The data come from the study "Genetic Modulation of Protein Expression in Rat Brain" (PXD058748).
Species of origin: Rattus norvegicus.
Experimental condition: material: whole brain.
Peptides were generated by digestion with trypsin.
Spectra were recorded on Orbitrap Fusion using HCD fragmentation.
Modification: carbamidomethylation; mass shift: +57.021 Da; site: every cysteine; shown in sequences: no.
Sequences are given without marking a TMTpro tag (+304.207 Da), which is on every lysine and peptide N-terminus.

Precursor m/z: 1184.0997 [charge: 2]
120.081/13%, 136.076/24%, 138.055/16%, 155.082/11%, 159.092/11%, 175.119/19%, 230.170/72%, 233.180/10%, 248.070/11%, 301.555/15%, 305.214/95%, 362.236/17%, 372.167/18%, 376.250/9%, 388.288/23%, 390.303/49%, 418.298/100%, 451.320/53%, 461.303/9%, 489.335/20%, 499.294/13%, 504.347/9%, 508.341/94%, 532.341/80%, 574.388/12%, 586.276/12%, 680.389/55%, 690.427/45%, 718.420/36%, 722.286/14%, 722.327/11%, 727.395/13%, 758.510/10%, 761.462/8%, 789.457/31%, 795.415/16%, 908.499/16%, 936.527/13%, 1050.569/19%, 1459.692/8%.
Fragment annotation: 451.320: y1 +K, 508.341: y2 +G, 680.389: y4 +GD, 795.415: y5 +D, 908.499: y6 +L, 418.298: b1 +L, 532.341: b2 +N, 718.420: b3 +W, 789.457: b4 +A, 936.527: b5 +F, 1050.569: b6 +N, 1459.692: b9 +MYD, 390.303: a1, 504.347: a2, 690.427: a3, 761.462: a4, 372.167: internal NWA, 120.081: imm. F, 136.076: imm. Y, 159.092: imm. W, 305.214: whole tag
Putative peptide: LNWAFNMYDLDGDGK [99%]
Mods: only the fixed ones; Error: -0.6 ppm; Bonds covered: 11 of 14; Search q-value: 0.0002; Neutral mass: 2366.185 Da